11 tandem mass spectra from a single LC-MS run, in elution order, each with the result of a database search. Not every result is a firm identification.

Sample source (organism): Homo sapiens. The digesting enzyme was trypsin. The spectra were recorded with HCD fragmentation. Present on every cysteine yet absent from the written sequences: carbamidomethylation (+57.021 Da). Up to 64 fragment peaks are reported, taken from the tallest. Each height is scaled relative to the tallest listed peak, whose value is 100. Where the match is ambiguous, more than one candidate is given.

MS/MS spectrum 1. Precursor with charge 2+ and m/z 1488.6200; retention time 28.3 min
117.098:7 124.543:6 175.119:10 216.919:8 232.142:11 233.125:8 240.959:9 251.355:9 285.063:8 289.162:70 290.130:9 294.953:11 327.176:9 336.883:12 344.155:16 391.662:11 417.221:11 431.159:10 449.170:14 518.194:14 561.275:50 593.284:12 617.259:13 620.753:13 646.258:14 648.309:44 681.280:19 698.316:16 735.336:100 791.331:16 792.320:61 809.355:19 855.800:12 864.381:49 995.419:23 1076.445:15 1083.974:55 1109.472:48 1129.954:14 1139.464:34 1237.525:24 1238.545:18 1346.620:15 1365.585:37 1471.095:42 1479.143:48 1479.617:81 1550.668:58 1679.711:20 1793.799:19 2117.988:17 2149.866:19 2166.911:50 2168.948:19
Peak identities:
ion	m/z
y1 +R	175.119
y2 +G	232.142
y3 +G	289.162
y4 +Q	417.221
y6 +GS	561.275
y7 +S	648.309
y8 +S	735.336
y9 +E	864.381
y10 +M	995.419
y11 +N	1109.472
y12 +Q	1237.525
y13 +Q	1365.585
y15 +GQ	1550.668
y20	2166.911
y20++	1083.974
b6	681.280
b7 +Q	809.355
b4-NH3	449.170
b7-H2O	791.331
b7-NH3	792.320
p-H2O++	1479.143
p-NH3++	1479.617
int. SQQ	344.155
First choice: QSSYSQQPYNNQGQQQNMESSGSQGGR picked at isotope +1 0.80; else QSSYSQQPYNNQ[Deamidated]GQQQNMESSGSQGGR 0.05; else something unlisted 0.15

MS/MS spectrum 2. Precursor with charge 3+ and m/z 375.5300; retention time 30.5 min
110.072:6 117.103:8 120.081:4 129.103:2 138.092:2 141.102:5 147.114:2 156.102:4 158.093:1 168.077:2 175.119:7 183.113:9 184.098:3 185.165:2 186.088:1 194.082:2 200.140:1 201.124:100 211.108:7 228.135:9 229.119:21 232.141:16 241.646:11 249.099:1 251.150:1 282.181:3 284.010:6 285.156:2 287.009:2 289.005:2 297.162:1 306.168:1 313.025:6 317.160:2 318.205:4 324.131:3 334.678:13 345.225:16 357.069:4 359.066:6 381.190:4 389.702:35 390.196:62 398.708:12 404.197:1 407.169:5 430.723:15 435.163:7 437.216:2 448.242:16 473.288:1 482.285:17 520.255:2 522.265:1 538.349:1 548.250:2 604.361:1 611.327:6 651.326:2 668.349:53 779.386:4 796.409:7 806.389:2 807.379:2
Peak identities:
ion	m/z
y1 +R	175.119
y2 +G	232.141
y3 +L	345.225
y4 +H	482.285
y4++	241.646
y5 +E	611.327
y5++	306.168
y6 +G	668.349
y6++	334.678
y7 +Q	796.409
y7++	398.708
y8++ +V	448.242
b2 +DL	229.119
y1-NH3	158.093
y5-H2O++	297.162
y6-NH3	651.326
y7-NH3	779.386
y7-H2O++	389.702
y7-NH3++	390.196
b2-H2O	211.108
a2	201.124
int. QG	186.088
int. VQ-CO	200.140
int. VQ	228.135
int. HL	251.150
int. VQG	285.156
int. GEH	324.131
int. GEHL	437.216
imm. H	110.072
First choice: DLVQGEHLGR picked at isotope +1 0.90

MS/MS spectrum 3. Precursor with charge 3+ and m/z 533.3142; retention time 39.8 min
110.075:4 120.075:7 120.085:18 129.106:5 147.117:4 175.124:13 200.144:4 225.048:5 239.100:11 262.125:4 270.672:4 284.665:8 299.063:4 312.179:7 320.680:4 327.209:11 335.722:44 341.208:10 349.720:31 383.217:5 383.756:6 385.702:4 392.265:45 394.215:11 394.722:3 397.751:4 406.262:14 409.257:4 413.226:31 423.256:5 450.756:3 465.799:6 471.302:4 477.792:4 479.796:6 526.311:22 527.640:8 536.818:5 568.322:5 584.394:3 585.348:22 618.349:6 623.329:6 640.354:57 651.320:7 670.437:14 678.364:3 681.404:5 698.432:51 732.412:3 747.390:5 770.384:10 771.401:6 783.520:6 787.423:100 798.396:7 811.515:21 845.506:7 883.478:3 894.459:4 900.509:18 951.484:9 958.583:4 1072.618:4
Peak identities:
ion	m/z
y2 +HR	312.179
y3 +T	413.226
y4 +L	526.311
y5 +N	640.354
y5++	320.680
y6 +F	787.423
y6++	394.215
y7 +L	900.509
y7++	450.756
b4	471.302
b5 +N	585.348
b6 +I	698.432
b6++	349.720
b7 +L	811.515
b7++	406.262
b8 +F	958.583
b8++	479.796
b9 +N	1072.618
b9++	536.818
y5-NH3	623.329
y6-NH3++	385.702
y7-NH3	883.478
b5-NH3	568.322
b5-NH3++	284.665
b6-NH3	681.404
b6-NH3++	341.208
b7-NH3++	397.751
a6	670.437
a7	783.520
p-NH3+++	527.640
First choice: KRSVNILFNLTHR 0.99

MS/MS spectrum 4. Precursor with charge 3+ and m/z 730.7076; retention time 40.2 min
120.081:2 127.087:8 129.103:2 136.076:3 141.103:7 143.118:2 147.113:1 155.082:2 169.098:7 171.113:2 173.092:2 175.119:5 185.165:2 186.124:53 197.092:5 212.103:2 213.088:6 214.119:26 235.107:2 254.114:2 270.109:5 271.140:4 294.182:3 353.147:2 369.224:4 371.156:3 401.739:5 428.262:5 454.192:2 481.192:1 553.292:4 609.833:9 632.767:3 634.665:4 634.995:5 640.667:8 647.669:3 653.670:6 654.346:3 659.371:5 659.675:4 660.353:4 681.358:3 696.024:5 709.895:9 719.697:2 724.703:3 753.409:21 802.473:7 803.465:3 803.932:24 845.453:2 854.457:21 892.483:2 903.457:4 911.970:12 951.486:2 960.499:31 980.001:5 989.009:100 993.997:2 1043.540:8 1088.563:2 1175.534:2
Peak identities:
ion	m/z
y1 +R	175.119
y4 +PGV	428.262
y7 +AFR	802.473
y7++	401.739
y10++ +STD	553.292
y11++ +I	609.833
y12++ +V	659.371
y13++ +T	709.895
y14++ +S	753.409
y15++ +T	803.932
y16++ +T	854.457
y17++ +N[Deamidated]	911.970
y18++ +P	960.499
y18+++	640.667
y19++ +G	989.009
y19+++	659.675
b2 +NV	214.119
b3 +G	271.140
y16-H2O++	845.453
y17-NH3++	903.457
y18-H2O++	951.486
y19-H2O++	980.001
b2-NH3	197.092
b3-NH3	254.114
a2	186.124
p-H2O+++	724.703
int. GP-CO	127.087
int. GP	155.082
int. PN[Deamidated]	213.088
int. GPN[Deamidated]	270.109
int. GPN[Deamidated]T	371.156
imm. F	120.081
First choice: NVGPN[Deamidated]TTSTVISTDAFRPGVR 0.99

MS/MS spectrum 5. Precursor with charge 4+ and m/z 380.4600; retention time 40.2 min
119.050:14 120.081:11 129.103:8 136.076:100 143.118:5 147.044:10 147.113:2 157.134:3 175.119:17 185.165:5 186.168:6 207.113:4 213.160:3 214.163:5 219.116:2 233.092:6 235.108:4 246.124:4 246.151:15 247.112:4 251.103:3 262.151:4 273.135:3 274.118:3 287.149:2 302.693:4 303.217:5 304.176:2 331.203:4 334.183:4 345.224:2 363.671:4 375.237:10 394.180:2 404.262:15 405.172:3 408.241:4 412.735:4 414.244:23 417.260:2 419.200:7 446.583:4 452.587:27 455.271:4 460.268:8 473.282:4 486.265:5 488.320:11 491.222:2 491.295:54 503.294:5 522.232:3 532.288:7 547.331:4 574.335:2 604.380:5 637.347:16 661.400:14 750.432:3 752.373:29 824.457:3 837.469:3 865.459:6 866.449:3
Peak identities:
ion	m/z
y1 +R	175.119
y2 +K	303.217
y3 +T	404.262
y4 +S	491.295
y4++	246.151
y5 +L	604.380
y5++	302.693
y6 +G	661.400
y6++	331.203
y7 +Y	824.457
y7++	412.735
y9++ +RI	547.331
y10+++ +F	414.244
y11+++ +D	452.587
y4-H2O	473.282
y8-H2O++	460.268
a2	251.103
int. FR	304.176
int. FRI	417.260
int. DFRI	532.288
imm. F	120.081
imm. Y	136.076
First choice: YDFRIYGLSTKR 0.90

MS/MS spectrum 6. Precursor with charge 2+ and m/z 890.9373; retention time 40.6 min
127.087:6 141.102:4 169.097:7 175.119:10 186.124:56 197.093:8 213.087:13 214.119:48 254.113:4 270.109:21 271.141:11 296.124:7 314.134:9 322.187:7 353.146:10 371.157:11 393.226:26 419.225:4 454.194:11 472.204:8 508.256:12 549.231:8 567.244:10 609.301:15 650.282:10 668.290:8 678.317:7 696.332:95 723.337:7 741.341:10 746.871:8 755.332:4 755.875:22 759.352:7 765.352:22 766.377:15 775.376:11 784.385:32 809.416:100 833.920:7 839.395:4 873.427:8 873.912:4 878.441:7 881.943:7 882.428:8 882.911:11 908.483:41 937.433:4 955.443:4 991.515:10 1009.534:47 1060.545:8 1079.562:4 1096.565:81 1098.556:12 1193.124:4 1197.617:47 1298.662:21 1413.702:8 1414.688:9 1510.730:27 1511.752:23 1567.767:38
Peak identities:
ion	m/z
y1 +R	175.119
y2 +F	322.187
y3 +A	393.226
y4 +D	508.256
y5 +T	609.301
y6 +S	696.332
y7 +I	809.416
y8 +V	908.483
y9 +T	1009.534
y10 +S	1096.565
y11 +T	1197.617
y12 +T	1298.662
y13 +N[Deamidated]	1413.702
y14 +P	1510.730
y14++	755.875
y15 +G	1567.767
y15++	784.385
y16++ +V	833.920
b2 +NV	214.119
b3 +G	271.141
y6-H2O	678.317
y9-H2O	991.515
y14-H2O++	746.871
y15-H2O++	775.376
b2-NH3	197.093
b3-NH3	254.113
b6-NH3	567.244
b7-NH3	668.290
b10-NH3	955.443
a2	186.124
p-H2O++	881.943
p-NH3++	882.428
int. PN[Deamidated]	213.087
int. GPN[Deamidated]	270.109
int. PN[Deamidated]T-H2O	296.124
int. PN[Deamidated]T	314.134
int. GPN[Deamidated]T	371.157
First choice: NVGPN[Deamidated]TTSTVISTDAFR 0.99

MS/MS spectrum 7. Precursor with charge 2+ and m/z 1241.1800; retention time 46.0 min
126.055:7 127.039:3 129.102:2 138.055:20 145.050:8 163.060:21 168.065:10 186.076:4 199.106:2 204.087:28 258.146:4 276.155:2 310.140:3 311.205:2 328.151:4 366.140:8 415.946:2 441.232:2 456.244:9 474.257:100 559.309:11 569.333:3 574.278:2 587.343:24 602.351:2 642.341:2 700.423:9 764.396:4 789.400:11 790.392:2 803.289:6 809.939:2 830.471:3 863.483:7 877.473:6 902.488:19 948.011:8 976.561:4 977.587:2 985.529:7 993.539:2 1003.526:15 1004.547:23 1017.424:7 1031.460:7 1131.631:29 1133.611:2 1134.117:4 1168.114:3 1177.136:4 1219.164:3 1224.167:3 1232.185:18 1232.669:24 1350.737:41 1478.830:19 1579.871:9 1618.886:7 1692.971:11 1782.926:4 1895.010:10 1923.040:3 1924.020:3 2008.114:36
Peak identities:
ion	m/z
y2 +EK	276.155
y4 +PT	474.257
y5 +L	587.343
y6 +L	700.423
y7 +Y	863.483
y8 +L	976.561
y11 +PNY	1350.737
y12 +K	1478.830
y13 +T	1579.871
y14 +L	1692.971
y16 +TE	1923.040
y19++ +LTE	1133.611
y20++ +S	1177.136
b5	559.309
b7 +TE	789.400
b8 +L	902.488
b9 +T	1003.526
b10 +K	1131.631
b14	1618.886
b14++	809.939
b16 +YL	1895.010
b16++	948.011
b17 +L	2008.114
b17++	1004.547
b20++ +PTE	1168.114
y1-H2O	129.102
y2-H2O	258.146
y4-H2O	456.244
y5-H2O	569.333
b2-NH3	199.106
b3-H2O	311.205
b6-H2O	642.341
b9-H2O	985.529
p-H2O++	1232.185
p-NH3++	1232.669
int. PTE-H2O	310.140
int. PTE	328.151
int. LPTE	441.232
int. PNYLYL	764.396
y19++ isotope	1134.117
First choice: KSLTETELTKPNYLYLLPTEK 0.99

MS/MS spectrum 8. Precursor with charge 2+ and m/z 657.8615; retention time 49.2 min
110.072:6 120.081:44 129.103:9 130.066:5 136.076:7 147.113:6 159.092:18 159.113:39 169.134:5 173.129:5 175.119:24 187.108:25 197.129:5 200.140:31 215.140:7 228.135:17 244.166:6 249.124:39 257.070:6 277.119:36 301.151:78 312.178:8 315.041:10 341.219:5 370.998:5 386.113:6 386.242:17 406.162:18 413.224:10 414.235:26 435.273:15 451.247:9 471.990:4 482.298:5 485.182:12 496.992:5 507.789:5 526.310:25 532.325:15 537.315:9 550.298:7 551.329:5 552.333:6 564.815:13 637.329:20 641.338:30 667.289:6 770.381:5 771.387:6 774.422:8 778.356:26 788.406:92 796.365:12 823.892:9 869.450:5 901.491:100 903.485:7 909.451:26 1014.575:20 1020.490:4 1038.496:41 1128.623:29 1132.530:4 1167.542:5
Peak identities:
ion	m/z
y1 +R	175.119
y2 +H	312.178
y3 +T	413.224
y4 +L	526.310
y5 +N[Deamidated]	641.338
y6 +F	788.406
y7 +L	901.491
y7++	451.247
y8 +I	1014.575
y8++	507.789
y9 +N	1128.623
y9++	564.815
b2 +SV	187.108
b3 +N	301.151
b4 +I	414.235
y6-NH3	771.387
a2	159.113
a4	386.242
int. LT-H2O	197.129
int. NI-CO	200.140
int. LT	215.140
int. NI	228.135
int. NIL	341.219
imm. H	110.072
imm. F	120.081
First choice: SVNILFN[Deamidated]LTHR 0.99

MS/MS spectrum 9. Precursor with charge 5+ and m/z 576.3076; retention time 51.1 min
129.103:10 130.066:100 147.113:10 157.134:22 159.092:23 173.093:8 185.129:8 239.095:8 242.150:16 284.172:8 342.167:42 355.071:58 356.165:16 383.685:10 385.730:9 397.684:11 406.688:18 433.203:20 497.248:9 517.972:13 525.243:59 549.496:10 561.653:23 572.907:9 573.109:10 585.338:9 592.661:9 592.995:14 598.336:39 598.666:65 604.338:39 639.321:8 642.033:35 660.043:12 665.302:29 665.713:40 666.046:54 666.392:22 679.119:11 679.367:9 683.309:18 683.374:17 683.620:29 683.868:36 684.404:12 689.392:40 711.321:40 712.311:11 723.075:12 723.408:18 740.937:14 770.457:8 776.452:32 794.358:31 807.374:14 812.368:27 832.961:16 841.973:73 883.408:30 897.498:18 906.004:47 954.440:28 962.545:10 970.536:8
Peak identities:
ion	m/z
y1 +K	147.113
y2 +H	284.172
y5 +TSL	585.338
y7 +GK	770.457
y7++	385.730
y9 +AE	970.536
y13++	740.937
y14++ +A	776.452
y14+++	517.972
y15++ +M	841.973
y15+++	561.653
y16++ +Q	906.004
y16+++	604.338
y17++ +I	962.545
y17+++	642.033
y18+++ +A	665.713
y19+++ +A	689.392
y20+++ +T	723.075
b4	525.243
b5 +W	711.321
b5++	356.165
b6 +T	812.368
b6++	406.688
b7 +A	883.408
b8 +A	954.440
y1-H2O	129.103
y15-H2O++	832.961
y16-NH3++	897.498
b6-H2O	794.358
b6-H2O++	397.684
b7-H2O++	433.203
a4	497.248
p-NH3^5	572.907
int. AI-CO	157.134
int. TA	173.093
int. AI	185.129
int. IQ	242.150
imm. W	159.092
p-NH3^5 isotope	573.109
y18+++ isotope	666.046
y20+++ isotope	723.408
First choice: [Gln->pyro-Glu]-QRQEWTAAIQMAIRLQAEGKTSLHK 0.99

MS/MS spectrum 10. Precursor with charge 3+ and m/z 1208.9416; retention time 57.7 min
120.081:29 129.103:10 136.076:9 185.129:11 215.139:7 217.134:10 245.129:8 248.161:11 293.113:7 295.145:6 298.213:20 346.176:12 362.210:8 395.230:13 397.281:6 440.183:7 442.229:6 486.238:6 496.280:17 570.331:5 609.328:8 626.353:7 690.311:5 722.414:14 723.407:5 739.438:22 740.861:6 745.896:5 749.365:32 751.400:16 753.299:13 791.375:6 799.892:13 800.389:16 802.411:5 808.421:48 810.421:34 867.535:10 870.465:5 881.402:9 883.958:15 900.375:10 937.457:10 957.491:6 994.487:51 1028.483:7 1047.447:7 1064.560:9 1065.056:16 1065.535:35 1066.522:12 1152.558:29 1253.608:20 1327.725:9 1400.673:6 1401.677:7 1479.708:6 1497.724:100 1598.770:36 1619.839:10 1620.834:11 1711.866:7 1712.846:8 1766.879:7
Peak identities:
ion	m/z
y2 +TK	248.161
y3 +F	395.230
y4 +T	496.280
y7 +PSA	751.400
y8 +G	808.421
y9 +E	937.457
y10 +G	994.487
y11 +A	1065.535
y12 +S	1152.558
y13 +T	1253.608
y14 +F	1400.673
y15 +P	1497.724
y15++	749.365
y16 +T	1598.770
y16++	799.892
y17 +I	1711.866
b2 +AL	185.129
b3 +I	298.213
b4 +V	397.281
b6 +DN	626.353
b7 +L	739.438
b8 +K	867.535
b12	1327.725
b13++ +Y	745.896
b14 +E	1619.839
b14++	810.421
b15++ +F	883.958
b16++ +F	957.491
b18++ +IT	1064.560
y1-H2O	129.103
y15-H2O	1479.708
y15-NH3++	740.861
y16-NH3++	791.375
b6-NH3	609.328
b7-NH3	722.414
int. IT	215.139
int. PF-CO	217.134
int. PF	245.129
int. YE	293.113
int. FF	295.145
int. TPF	346.176
int. FIT	362.210
int. FYE	440.183
int. IVDN	442.229
imm. F	120.081
imm. Y	136.076
y16++ isotope	800.389
b18++ isotope	1065.056
y14 isotope	1401.677
b14 isotope	1620.834
First choice: ALIVDNLKPESFYEFFITPFTSAGEGPSATFTK 0.99

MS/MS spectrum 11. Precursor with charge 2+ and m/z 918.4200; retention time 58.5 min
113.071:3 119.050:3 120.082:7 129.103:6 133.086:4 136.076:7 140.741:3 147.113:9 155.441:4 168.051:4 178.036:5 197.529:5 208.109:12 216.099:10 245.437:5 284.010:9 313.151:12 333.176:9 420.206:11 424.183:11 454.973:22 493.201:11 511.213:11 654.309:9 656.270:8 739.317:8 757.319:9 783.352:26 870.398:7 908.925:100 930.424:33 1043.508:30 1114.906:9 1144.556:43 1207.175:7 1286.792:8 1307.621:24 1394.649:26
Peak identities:
ion	m/z
y1 +K	147.113
y3 +GE	333.176
y4 +S	420.206
y6 +SF	654.309
y7 +E	783.352
y8 +F	930.424
y9 +L	1043.508
y10 +T	1144.556
y11 +Y	1307.621
y12 +S	1394.649
b3 +QPS	313.151
y1-H2O	129.103
b2-H2O	208.109
b4-H2O	424.183
b5-H2O	511.213
imm. F	120.082
imm. Y	136.076
First choice: QPSQ[Deamidated]SYTLFESFSGEK 0.40; else QPSQSYTLFESFSGEK picked at isotope +1 0.35; else Q[Deamidated]PSQSYTLFESFSGEK 0.20